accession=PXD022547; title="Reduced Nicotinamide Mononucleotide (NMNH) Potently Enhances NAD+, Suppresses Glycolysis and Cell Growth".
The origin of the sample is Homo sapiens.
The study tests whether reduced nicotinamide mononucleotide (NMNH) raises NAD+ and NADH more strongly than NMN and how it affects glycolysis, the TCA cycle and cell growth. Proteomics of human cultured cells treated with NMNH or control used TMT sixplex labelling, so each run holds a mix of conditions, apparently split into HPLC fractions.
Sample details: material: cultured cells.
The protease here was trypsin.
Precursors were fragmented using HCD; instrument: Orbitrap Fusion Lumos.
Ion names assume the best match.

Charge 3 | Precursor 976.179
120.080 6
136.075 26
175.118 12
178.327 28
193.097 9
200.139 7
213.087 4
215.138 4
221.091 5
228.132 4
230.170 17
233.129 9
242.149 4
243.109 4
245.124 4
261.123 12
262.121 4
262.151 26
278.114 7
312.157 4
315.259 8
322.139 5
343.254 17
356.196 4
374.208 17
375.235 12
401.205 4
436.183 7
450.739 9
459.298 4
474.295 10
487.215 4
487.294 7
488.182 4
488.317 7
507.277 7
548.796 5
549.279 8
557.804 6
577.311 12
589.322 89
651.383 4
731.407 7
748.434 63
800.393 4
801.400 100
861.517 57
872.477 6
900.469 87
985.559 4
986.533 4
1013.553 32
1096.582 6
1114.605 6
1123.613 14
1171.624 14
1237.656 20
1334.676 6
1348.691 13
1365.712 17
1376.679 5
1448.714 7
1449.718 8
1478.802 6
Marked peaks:
y1: 175.118
y2: 262.151
y3: 375.235
y4: 488.317
y5: 651.383
y6: 748.434
y7: 861.517
y9: 1123.613
y10: 1237.656
y11: 1365.712
y12: 1478.802
b1: 343.254
b2: 474.295
b3: 589.322
b5: 801.400
b6: 900.469
b7: 1013.553
b8: 1114.605
b9: 1171.624
b10: 1334.676
b11: 1448.714
y2-NH3: 245.124
y6-NH3: 731.407
y11-NH3: 1348.691
b8-H2O: 1096.582
a1: 315.259
a6: 872.477
a7: 985.559
internal GY-CO: 193.097
internal NI-CO: 200.139
internal DP: 213.087
internal IT: 215.138
internal GY: 221.091
internal NI: 228.132
internal PY-CO: 233.129
internal IQ: 242.149
internal QN: 243.109
internal PY: 261.123
internal NF: 262.121
internal YN: 278.114
internal PDV: 312.157
internal TGY: 322.139
internal LPY: 374.208
internal TGYN: 436.183
internal LPYL: 487.294
imm(F): 120.080
imm(Y): 136.075
tag ion: 230.170
b11 iso1: 1449.718
Leading candidate: [TMT6plex]-IMDPDVITGYNIQNFDLPYLISR (0.99)
Mods: a TMT 6/10/11-plex tag on the N-terminus
Formula: C131[13C]4H209N30[15N]O39S
Calculated mass: 2925.5149 Da
Cleavages seen: 20 of 22
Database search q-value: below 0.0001
Protein: DNA polymerase delta catalytic subunit (POLD1, P28340)
Residues: 387-409
Species: Homo sapiens
Order taken from the database: P4-D5, F15-D16